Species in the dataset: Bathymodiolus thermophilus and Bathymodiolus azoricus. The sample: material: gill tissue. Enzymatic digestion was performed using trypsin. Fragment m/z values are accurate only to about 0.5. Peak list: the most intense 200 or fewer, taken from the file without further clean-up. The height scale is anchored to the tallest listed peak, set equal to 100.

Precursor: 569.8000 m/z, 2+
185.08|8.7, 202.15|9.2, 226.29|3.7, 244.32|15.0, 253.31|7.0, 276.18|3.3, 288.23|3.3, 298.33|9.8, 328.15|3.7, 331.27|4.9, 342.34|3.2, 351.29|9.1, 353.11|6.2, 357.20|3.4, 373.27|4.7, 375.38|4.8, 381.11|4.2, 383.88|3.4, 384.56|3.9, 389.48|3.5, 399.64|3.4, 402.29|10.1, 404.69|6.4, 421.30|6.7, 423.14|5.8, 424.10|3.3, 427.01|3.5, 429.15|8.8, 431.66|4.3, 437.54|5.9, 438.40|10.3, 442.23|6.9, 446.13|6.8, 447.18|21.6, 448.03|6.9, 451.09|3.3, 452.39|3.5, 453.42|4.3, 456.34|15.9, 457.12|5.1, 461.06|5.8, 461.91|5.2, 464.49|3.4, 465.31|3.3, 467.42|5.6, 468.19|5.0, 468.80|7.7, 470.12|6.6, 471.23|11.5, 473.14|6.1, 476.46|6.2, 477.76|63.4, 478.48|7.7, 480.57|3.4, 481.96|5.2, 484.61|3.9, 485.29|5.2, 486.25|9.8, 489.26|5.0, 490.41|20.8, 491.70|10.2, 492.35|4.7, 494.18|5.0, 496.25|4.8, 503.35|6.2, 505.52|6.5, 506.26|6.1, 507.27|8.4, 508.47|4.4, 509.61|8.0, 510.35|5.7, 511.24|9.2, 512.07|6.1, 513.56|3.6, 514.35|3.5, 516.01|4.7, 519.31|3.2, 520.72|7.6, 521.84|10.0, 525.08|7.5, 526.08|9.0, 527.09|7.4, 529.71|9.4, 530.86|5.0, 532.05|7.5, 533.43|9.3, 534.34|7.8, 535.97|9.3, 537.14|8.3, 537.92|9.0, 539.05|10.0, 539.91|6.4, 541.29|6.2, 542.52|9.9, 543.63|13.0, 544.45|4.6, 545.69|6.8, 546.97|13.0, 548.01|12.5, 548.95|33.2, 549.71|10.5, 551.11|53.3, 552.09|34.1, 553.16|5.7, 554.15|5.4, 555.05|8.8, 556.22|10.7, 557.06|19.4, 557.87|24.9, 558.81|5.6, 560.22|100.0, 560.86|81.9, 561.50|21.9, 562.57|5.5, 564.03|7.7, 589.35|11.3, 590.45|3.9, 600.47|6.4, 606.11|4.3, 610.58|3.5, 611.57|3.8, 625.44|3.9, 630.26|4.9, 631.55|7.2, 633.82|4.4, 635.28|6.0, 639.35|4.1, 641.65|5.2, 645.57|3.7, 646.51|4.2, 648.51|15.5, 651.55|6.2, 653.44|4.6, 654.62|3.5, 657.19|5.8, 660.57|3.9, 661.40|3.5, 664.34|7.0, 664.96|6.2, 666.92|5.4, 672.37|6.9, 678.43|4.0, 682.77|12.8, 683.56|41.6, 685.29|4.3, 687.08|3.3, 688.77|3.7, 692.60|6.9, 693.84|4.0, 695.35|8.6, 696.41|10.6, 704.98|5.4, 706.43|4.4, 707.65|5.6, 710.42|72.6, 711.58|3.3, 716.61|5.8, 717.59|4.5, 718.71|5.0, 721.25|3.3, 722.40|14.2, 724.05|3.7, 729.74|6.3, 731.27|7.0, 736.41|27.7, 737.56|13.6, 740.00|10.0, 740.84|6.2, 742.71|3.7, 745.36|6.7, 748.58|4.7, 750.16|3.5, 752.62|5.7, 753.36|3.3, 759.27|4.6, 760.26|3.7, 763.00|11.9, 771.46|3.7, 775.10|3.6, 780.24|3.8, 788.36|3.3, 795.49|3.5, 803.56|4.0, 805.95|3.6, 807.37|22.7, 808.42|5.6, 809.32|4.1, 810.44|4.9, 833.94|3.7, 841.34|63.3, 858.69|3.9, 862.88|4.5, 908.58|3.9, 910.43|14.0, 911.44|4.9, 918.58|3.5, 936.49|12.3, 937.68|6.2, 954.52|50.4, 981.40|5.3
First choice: AIIMGNTSFGK
Confidence: 99%
Competing matches: none
Modifications: none; Chemical formula: C50H83N13O15S; Theoretical neutral mass: 1137.5852 Da; Mass error: +0.2 ppm; Share of listed intensity explained: 22%; Cleavages seen: 6 of 10; Precursor neutral mass: 1137.585 Da; Residues the ladder does not order: A1-I2, N6-T7, F9-K11
Ion assignments: 185.08: b2 | 298.33: b3 | 351.29: y3 | 429.15: b4 | 438.40: y4 | 477.76: y9++ | 486.25: b5 | 560.86: precursor-H2O++ | 710.42: y7 | 711.58: y7 isotope | 841.34: y8 | 936.49: y9-H2O | 937.68: y9-H2O isotope | 954.52: y9